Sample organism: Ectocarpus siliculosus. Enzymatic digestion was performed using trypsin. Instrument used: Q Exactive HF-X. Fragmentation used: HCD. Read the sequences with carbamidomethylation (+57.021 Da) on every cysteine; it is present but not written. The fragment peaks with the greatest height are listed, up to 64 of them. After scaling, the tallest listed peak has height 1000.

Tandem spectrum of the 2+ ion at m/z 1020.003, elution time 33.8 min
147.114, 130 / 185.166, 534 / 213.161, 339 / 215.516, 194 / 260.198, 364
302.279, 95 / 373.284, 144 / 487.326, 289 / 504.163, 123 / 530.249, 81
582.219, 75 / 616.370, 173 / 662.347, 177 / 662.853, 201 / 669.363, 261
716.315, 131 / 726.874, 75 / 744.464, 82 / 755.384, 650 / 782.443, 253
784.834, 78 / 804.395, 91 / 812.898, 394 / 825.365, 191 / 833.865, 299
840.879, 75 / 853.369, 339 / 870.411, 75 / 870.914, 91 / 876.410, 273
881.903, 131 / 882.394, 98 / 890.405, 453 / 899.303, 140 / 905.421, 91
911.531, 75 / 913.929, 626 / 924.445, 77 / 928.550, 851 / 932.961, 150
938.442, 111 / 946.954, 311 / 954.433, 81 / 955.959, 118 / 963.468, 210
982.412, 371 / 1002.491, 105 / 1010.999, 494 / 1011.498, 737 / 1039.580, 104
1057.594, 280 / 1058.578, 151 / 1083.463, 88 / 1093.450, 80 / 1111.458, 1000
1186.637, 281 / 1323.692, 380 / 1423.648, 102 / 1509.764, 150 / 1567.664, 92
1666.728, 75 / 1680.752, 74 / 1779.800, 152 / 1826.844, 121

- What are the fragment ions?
  147.114 [y1], 185.166 [a2], 213.161 [b2], 260.198 [y2], 373.284 [y3], 487.326 [y4], 530.249 [b5], 616.370 [y5], 662.347 [y11 2+], 662.853 [y11 2+ isotope], 669.363 [internal PSKENI], 716.315 [b7], 726.874 [y12 2+], 744.464 [y6], 755.384 [y13 2+], 812.898 [y14 2+], 833.865 [b15 2+], 853.369 [b8], 870.411 [y15 2+], 870.914 [y15 2+ isotope], 881.903 [b16-NH3 2+], 890.405 [b16 2+], 905.421 [y16-NH3 2+], 911.531 [y8-NH3], 913.929 [y16 2+], 928.550 [y8], 938.442 [b17-NH3 2+], 946.954 [b17 2+], 963.468 [y17 2+], 982.412 [b9], 1010.999 [parent-H2O 2+], 1011.498 [parent-NH3 2+], 1039.580 [y9-H2O], 1057.594 [y9], 1083.463 [a10], 1093.450 [b10-H2O], 1111.458 [b10], 1186.637 [y10], 1323.692 [y11], 1423.648 [b13], 1509.764 [y13], 1666.728 [b15], 1779.800 [b16], 1826.844 [y16]

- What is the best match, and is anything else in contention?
  IVSDDGEHEEPSKENILK
P(correct): 99%

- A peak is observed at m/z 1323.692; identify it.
  Identity of m/z 1323.692: y11 - the last 11 residues (HEEPSKENILK), charge 1+.

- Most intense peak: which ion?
  The peak at m/z 1111.458 is assigned to b10, which represents the first 10 residues (IVSDDGEHEE), charge 1+.

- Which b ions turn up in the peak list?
  b2, b5, b7, b8, b9, b10, b13, b15, b16 and b17.

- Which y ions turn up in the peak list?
  y1, y2, y3, y4, y5, y6, y8, y9, y10, y11, y12, y13, y14, y15, y16 and y17.